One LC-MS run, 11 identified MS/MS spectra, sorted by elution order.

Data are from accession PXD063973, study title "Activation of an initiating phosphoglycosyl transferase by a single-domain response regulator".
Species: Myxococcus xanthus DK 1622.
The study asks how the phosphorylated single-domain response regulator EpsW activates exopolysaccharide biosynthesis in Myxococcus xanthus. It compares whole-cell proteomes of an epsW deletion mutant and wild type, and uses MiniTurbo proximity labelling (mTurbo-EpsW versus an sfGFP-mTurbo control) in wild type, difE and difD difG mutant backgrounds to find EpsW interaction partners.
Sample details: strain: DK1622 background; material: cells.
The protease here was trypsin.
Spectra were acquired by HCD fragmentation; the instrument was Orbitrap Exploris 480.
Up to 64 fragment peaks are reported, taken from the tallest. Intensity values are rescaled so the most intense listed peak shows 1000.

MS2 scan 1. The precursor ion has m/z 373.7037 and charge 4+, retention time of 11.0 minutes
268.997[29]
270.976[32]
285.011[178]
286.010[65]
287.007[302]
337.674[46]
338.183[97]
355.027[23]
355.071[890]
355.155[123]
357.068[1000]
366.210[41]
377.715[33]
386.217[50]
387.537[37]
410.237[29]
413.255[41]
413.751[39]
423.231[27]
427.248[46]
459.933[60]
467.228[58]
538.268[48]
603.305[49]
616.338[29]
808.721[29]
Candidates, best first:
1. RVGKPSEVTAEYR - fairly confident, 90%
Fragment ions: 338.183 (y2) | 377.715 (b7++) | 427.248 (b8++) | 467.228 (y3) | 538.268 (y4)

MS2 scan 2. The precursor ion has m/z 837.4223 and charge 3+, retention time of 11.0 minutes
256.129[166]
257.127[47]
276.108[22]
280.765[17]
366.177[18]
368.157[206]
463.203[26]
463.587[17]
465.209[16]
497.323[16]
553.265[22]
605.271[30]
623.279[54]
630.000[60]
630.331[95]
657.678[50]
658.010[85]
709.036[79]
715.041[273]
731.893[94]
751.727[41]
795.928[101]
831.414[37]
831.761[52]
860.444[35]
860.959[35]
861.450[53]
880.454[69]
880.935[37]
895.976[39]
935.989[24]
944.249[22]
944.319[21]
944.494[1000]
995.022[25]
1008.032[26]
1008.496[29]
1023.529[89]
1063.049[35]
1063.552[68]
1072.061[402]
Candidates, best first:
1. [-17.0265]-QQQPGTPAEGAPQQEQAQRPPRK - fairly confident, 90%
Fragment ions: 256.129 (internal PGT) | 257.127 (internal QQ) | 368.157 (b3) | 465.209 (b4) | 497.323 (y4) | 553.265 (internal PGTPAE) | 605.271 (b6-H2O) | 623.279 (b6) | 715.041 (y20+++) | 731.893 (y12++) | 795.928 (y14++) | 831.414 (parent-H2O+++) | 831.761 (parent-NH3+++) | 860.444 (y15++) | 895.976 (y16++) | 935.989 (y17-NH3++) | 944.494 (y17++) | 995.022 (y18++) | 1023.529 (y19++) | 1063.049 (y20-H2O++) | 1063.552 (y20-NH3++) | 1072.061 (y20++)

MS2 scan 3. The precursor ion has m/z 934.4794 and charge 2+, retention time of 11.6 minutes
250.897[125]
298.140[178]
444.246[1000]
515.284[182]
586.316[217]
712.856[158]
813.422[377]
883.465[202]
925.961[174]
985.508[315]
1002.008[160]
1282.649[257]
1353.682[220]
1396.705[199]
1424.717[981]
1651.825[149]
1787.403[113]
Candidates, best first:
1. LRAQTQDTAPAEAAPEAK - fairly confident, 90%
Fragment ions: 298.140 (internal PAE) | 444.246 (y4) | 515.284 (y5) | 586.316 (y6) | 712.856 (b14++) | 813.422 (b7) | 883.465 (y9) | 925.961 (parent-NH3++) | 985.508 (b9) | 1282.649 (b12) | 1353.682 (b13) | 1424.717 (b14)

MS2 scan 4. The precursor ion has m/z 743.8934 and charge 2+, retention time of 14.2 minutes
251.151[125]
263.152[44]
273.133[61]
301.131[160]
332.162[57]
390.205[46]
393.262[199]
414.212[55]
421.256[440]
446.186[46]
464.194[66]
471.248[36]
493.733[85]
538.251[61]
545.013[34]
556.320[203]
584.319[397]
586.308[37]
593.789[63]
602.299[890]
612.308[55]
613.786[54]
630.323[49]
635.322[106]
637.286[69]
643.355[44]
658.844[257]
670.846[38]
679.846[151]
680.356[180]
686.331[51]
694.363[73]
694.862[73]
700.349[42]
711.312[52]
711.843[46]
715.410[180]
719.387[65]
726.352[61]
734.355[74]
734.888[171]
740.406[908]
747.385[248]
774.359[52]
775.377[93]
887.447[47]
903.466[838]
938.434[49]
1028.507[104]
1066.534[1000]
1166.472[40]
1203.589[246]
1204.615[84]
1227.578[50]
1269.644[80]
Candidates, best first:
1. VAIHYYPPRGDAK - confident, 99%
Fragment ions: 251.151 (internal IH) | 273.133 (internal HY-CO) | 301.131 (internal HY) | 390.205 (y4) | 393.262 (a4) | 414.212 (internal IHY) | 421.256 (b4) | 464.194 (internal HYY) | 471.248 (b8++) | 584.319 (b5) | 593.789 (y10-NH3++) | 602.299 (y10++) | 635.322 (b11++) | 643.355 (y6) | 658.844 (y11++) | 670.846 (b12++) | 694.363 (y12++) | 694.862 (y12++ M+1) | 719.387 (a6) | 734.888 (parent-H2O++) | 740.406 (y7) | 747.385 (b6) | 903.466 (y8) | 1066.534 (y9) | 1203.589 (y10) | 1269.644 (b11)

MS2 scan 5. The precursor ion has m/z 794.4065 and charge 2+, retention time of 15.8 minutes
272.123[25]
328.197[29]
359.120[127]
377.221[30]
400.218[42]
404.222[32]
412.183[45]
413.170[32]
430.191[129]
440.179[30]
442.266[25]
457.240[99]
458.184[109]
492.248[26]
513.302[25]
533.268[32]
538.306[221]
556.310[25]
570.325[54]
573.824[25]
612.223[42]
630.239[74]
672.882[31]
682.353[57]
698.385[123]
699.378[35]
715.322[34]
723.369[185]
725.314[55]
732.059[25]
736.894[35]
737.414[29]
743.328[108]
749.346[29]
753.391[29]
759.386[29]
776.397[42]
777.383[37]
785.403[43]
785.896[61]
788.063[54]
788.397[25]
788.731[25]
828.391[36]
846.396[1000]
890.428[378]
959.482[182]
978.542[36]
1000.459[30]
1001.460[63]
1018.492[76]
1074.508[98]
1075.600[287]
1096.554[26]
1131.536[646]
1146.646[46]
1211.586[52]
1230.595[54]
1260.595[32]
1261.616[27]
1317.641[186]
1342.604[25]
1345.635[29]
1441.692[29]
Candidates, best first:
1. AAKGELQPATEDMVK - confident, 99%
Fragment ions: 328.197 (b4) | 377.221 (y3) | 457.240 (b5) | 492.248 (y4) | 570.325 (b6) | 698.385 (b7) | 723.369 (y13++) | 785.403 (parent-H2O++) | 785.896 (parent-NH3++) | 890.428 (y8) | 1000.459 (y9-H2O) | 1001.460 (y9-NH3) | 1018.492 (y9) | 1096.554 (b11) | 1211.586 (b12) | 1260.595 (y11) | 1317.641 (y12) | 1441.692 (b14)
Likely interfering peptide: GGEDVGDIPSEEGTAR/2 at m/z 794.86, with 359.120 (b4) | 404.222 (y4) | 533.268 (y5) | 630.239 (b7) | 749.346 (y7) | 846.396 (y8) | 959.482 (y9) | 1074.508 (y10) | 1230.595 (y12)

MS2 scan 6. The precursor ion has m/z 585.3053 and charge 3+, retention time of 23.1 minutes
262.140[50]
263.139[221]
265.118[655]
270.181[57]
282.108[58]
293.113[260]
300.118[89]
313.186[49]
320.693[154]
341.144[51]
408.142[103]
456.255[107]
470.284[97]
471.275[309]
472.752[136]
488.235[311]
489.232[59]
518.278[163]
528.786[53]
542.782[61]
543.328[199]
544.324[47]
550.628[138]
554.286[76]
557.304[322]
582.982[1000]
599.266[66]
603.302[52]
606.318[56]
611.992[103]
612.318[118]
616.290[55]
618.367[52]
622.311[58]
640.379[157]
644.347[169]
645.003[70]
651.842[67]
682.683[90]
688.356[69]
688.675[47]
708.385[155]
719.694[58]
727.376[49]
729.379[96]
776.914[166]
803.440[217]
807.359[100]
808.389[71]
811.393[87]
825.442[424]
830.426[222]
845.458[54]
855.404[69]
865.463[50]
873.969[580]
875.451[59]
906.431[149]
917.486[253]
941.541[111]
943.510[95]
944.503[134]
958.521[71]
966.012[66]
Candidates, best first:
1. AQLPDQSAITLQPEDK - fairly confident, 90%
Fragment ions: 262.140 (y2) | 313.186 (b3) | 488.235 (y4) | 542.782 (y10-NH3++) | 599.266 (y5-NH3) | 606.318 (y11-H2O++) | 616.290 (y5) | 729.379 (y6) | 811.393 (b8) | 830.426 (y7) | 943.510 (y8)
Likely interfering peptide: YEDPSPPHLIRDDYPPALSR/4 at m/z 585.29, with 293.113 (b2) | 408.142 (b3) | 543.328 (y5) | 640.379 (y6) | 803.440 (y7)

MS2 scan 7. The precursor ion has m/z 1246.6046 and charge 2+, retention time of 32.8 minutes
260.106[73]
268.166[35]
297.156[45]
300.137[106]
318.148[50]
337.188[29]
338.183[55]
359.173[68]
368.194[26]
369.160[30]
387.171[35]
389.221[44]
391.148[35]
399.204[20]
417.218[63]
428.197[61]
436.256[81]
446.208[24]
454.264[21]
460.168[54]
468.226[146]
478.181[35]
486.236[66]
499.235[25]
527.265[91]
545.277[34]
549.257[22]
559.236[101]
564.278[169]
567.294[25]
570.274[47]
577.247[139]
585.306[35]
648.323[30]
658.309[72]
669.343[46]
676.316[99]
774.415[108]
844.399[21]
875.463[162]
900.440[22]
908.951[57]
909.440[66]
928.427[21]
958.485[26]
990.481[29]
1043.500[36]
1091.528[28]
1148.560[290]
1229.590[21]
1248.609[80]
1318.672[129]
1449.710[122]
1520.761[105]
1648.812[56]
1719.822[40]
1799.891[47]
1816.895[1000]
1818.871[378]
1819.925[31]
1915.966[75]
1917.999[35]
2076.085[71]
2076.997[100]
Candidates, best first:
1. MSVVC[+57.0215]VPAQAMAVGTDTPLPEYR - confident, 99%
Fragment ions: 260.106 (internal VC[+57.0215]) | 268.166 (internal VPA) | 297.156 (internal PAQ) | 300.137 (b3-H2O) | 318.148 (b3) | 338.183 (y2) | 359.173 (internal VVC[+57.0215]) | 368.194 (internal PAQA) | 389.221 (a4) | 399.204 (b4-H2O) | 417.218 (b4) | 428.197 (internal C[+57.0215]VPA) | 446.208 (internal SVVC[+57.0215]) | 499.235 (internal PAQAM) | 549.257 (a5) | 559.236 (b5-H2O) | 564.278 (y4) | 570.274 (internal PAQAMA) | 577.247 (b5) | 648.323 (a6) | 658.309 (b6-H2O) | 676.316 (b6) | 774.415 (y6) | 844.399 (b8) | 875.463 (y7) | 900.440 (y17-NH3++) | 908.951 (y17++) | 958.485 (y18++) | 990.481 (y8) | 1043.500 (b10) | 1091.528 (y9) | 1148.560 (y10) | 1318.672 (y12) | 1449.710 (y13) | 1648.812 (y15) | 1719.822 (y16) | 1816.895 (y17) | 1915.966 (y18)

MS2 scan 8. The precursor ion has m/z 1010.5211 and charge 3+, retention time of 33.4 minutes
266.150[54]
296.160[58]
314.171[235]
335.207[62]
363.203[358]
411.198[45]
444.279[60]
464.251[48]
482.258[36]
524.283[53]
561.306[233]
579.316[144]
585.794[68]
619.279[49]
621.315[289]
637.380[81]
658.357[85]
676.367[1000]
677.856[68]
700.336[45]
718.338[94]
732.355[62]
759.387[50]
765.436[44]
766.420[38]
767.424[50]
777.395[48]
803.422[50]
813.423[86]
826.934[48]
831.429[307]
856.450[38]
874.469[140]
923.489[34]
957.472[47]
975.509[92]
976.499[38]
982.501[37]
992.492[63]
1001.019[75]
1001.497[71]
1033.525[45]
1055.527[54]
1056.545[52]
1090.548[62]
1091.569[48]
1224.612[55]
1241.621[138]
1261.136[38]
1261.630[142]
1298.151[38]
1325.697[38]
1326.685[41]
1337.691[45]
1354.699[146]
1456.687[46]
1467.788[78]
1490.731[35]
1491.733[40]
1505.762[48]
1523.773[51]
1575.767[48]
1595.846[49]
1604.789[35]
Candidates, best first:
1. VLGM[+15.9949]ATELPQNAIIQGTSVDTPTPPPAPTP - fairly confident, 90%
Fragment ions: 266.150 (internal PPA) | 296.160 (y3-H2O) | 314.171 (y3) | 363.203 (internal PPPA) | 411.198 (internal PQNA) | 464.251 (y5-H2O) | 482.258 (y5) | 524.283 (internal PQNAI) | 561.306 (y6-H2O) | 579.316 (y6) | 658.357 (y7-H2O) | 676.367 (y7) | 700.336 (b7-H2O) | 718.338 (b7) | 813.423 (b8-H2O) | 831.429 (b8) | 856.450 (y9-H2O) | 874.469 (y9) | 975.509 (y10) | 1056.545 (b10) | 1090.548 (y11) | 1224.612 (b12-NH3) | 1241.621 (b12) | 1337.691 (b13-NH3) | 1354.699 (b13) | 1467.788 (b14) | 1595.846 (b15)

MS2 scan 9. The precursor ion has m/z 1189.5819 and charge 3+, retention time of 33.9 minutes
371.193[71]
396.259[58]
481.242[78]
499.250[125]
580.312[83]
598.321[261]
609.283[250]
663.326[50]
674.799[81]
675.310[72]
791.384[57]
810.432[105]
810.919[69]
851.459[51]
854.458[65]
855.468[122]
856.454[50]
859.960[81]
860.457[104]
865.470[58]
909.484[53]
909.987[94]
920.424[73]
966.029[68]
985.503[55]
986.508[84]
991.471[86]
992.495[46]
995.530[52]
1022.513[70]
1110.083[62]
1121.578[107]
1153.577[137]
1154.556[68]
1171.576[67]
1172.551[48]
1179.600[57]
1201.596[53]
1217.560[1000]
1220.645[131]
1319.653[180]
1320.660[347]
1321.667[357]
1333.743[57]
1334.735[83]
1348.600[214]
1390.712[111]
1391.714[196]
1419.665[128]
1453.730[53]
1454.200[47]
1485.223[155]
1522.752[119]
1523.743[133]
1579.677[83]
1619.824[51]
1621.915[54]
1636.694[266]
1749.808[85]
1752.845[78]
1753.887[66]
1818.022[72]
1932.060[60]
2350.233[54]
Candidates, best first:
1. EAVAQVPGLKPEDIGDVVLGC[+57.0215]AMPEAEQGM[+15.9949]NVAR - fairly confident, 90%
Fragment ions: 371.193 (b4) | 396.259 (internal PGLK) | 481.242 (b5-H2O) | 499.250 (b5) | 580.312 (b6-H2O) | 598.321 (b6) | 609.283 (y11++) | 663.326 (y6) | 674.799 (y12++) | 791.384 (y7) | 810.432 (b16++) | 859.960 (b17++) | 860.457 (b17++ M+1) | 865.470 (b9) | 909.484 (b18++) | 909.987 (b18++ M+1) | 920.424 (y8) | 966.029 (b19++) | 991.471 (y9) | 1110.083 (b22++) | 1217.560 (y11) | 1348.600 (y12) | 1485.223 (y28++) | 1579.677 (y14) | 1619.824 (b16) | 1636.694 (y15)

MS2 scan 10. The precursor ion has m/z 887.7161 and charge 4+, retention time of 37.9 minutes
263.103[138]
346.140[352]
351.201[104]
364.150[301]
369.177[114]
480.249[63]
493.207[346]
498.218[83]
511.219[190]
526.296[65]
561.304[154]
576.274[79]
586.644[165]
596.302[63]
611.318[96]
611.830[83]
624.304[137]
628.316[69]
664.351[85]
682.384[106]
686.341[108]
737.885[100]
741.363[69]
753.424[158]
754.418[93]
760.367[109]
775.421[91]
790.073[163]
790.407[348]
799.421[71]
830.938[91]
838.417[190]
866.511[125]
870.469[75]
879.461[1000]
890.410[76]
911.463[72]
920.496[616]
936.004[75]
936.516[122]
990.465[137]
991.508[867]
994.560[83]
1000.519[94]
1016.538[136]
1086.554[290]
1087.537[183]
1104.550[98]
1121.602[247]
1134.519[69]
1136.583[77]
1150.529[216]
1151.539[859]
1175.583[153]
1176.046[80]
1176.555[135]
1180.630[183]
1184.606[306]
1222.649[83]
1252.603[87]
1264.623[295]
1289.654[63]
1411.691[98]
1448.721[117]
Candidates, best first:
1. ALGVQAAAALQGEPVGDELPPFRPQDPPGSLFFR - fairly confident, 90%
Fragment ions: 369.177 (internal PVGD) | 498.218 (internal PVGDE) | 586.644 (y15+++) | 682.384 (b8) | 741.363 (internal PFRPQD) | 753.424 (b9) | 790.073 (y21+++) | 790.407 (y21+++ M+1) | 830.938 (y14++) | 866.511 (b10) | 870.469 (y15-H2O++) | 879.461 (y15++) | 920.496 (y8) | 936.004 (y16++) | 991.508 (y17-H2O++) | 994.560 (b11) | 1000.519 (y17++) | 1086.554 (y19++) | 1175.583 (y21-H2O++) | 1180.630 (b13) | 1184.606 (y21++)
Likely interfering peptide: DFTFIC[+57.0215]PTEIAEFGK/2 at m/z 887.92, with 263.103 (b2) | 351.201 (y3) | 364.150 (b3) | 511.219 (b4) | 624.304 (b5) | 1151.539 (y10) | 1264.623 (y11) | 1411.691 (y12)

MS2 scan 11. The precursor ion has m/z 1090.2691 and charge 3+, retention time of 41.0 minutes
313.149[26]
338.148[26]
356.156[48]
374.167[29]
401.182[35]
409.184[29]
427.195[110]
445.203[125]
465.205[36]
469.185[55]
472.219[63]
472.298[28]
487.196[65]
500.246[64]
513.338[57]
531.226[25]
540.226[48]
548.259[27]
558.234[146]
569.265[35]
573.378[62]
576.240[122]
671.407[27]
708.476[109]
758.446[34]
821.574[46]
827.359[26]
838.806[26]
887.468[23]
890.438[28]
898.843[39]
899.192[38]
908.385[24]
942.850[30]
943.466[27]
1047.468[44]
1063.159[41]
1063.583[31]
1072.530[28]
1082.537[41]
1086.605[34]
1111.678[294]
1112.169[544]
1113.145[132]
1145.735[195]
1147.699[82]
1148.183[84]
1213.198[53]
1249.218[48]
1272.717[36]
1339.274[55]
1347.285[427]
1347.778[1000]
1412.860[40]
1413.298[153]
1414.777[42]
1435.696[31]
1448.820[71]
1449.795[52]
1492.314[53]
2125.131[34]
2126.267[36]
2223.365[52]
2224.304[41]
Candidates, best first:
1. GSAASAMPTAMAPPGLINKEDIPQVLPILPLR - fairly confident, 90%
Fragment ions: 356.156 (b5-H2O) | 374.167 (b5) | 427.195 (b6-H2O) | 445.203 (b6) | 558.234 (b7-H2O) | 573.378 (y10++) | 576.240 (b7) | 708.476 (y6) | 821.574 (y7) | 827.359 (b10-H2O) | 1047.468 (b12) | 1063.159 (y19++) | 1111.678 (y20++) | 1145.735 (y10) | 1347.285 (y25++) | 1347.778 (y25++ M+1)